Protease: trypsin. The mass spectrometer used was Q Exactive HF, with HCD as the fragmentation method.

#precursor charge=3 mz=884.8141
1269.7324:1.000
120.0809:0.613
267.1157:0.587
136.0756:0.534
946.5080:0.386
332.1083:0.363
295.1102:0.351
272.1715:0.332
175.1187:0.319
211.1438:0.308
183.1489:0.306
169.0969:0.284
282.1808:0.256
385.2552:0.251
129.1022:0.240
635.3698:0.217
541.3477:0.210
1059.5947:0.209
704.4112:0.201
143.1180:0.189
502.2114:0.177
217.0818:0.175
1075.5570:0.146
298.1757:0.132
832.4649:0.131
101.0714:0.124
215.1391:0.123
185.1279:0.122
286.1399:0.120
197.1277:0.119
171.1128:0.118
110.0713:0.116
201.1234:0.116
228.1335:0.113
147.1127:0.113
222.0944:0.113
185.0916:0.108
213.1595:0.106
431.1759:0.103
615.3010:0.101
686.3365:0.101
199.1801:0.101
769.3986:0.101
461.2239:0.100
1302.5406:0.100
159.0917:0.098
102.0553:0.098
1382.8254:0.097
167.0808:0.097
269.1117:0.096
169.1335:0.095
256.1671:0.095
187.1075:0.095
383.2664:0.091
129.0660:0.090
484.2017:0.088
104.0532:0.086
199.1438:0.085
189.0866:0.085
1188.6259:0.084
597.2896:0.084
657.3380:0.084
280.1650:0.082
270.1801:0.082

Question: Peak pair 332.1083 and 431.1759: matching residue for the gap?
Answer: Delta = 99.0676; match: valine (V) (residue mass 99.0684).

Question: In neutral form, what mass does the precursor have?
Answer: (m/z − 1.00728) × 3 = 2651.420 Da.

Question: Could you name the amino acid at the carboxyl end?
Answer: Arginine, symbol R.

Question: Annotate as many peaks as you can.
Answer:
175.1187	y1 +R
272.1715	y2 +P
385.2552	y3 +L
541.3477	y5 +GV
704.4112	y6 +Y
832.4649	y7 +Q
946.5080	y8 +N
1059.5947	y9 +L
1269.7324	y11 +PL
635.3698	y11^2
1382.8254	y12 +L
217.0818	b2 +SE
332.1083	b3 +D
431.1759	b4 +V
502.2114	b5 +A
615.3010	b6 +L
686.3365	b7 +A
484.2017	b5-18
597.2896	b6-18
189.0866	a2
143.1180	int. VA-28
167.0808	int. PS-18
171.1128	int. VA
183.1489	int. LP-28
185.0916	int. PS
185.1279	int. AL
201.1234	int. SL
211.1438	int. LP
213.1595	int. VL
228.1335	int. LN
256.1671	int. ALA
270.1801	int. GVL
280.1650	int. PSL-18
286.1399	int. DVA
298.1757	int. PSL
101.0714	imm(Q)
102.0553	imm(E)
136.0756	imm(Y)

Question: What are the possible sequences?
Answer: SEDVALAATDPSLLPLLNQYGVLPR
Confidence in the match: 99%
Competing matches: none in contention

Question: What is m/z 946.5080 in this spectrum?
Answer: At m/z 946.5080 the ion is y8, which denotes the last 8 residues (NQYGVLPR), charge 1+.

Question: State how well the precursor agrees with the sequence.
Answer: Expected m/z 884.8130; deviation +1.3 ppm.